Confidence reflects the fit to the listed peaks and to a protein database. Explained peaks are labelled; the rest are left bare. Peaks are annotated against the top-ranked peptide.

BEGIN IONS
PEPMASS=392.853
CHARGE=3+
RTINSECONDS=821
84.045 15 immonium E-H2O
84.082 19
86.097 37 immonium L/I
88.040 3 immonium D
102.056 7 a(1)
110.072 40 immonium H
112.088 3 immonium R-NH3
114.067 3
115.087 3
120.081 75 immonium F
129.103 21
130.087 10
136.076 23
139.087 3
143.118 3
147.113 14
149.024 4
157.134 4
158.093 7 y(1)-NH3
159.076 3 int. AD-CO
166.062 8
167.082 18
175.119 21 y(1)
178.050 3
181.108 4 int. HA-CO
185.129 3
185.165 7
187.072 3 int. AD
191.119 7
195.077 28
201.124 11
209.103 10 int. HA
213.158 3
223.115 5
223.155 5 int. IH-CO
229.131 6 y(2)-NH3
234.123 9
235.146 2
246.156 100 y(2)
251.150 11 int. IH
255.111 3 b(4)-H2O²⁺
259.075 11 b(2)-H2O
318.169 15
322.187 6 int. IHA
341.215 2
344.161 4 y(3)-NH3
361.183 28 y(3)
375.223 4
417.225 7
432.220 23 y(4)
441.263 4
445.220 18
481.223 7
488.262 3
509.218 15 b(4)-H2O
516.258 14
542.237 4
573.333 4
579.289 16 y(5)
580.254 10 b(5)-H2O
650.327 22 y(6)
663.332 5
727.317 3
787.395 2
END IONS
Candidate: EM(+15.99)IHAFADAR (0.99)
Modified residues: oxidation on M2 | Formula: C50H77N15O16S | Calculated mass: 1175.5393 Da | Share of listed intensity explained: 62% | Backbone bonds with an ion: 6 of 9 | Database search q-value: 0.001 | Residues whose order the peaks leave open: E1-H4

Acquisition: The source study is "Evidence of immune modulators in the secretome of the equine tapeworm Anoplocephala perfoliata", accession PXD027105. Adult equine tapeworms were maintained in vitro and their secretome was fractionated by size exclusion chromatography into extracellular vesicles (EVs) and EV-depleted excretory-secretory products (ESP). Proteomics profiled whole EVs, trypsin-shaved EV surface proteins and EV-depleted ESP to identify putative immune modulators, searched against a new de novo transcriptome. Conditions of this sample: organism: Anoplocephala perfoliata; material: excretory-secretory products (culture supernatant of adult worms); medium: supplemented DMEM; time: 5 h in vitro maintenance. The proteins underwent trypsin digestion. Note that the instrument was Q Exactive HF.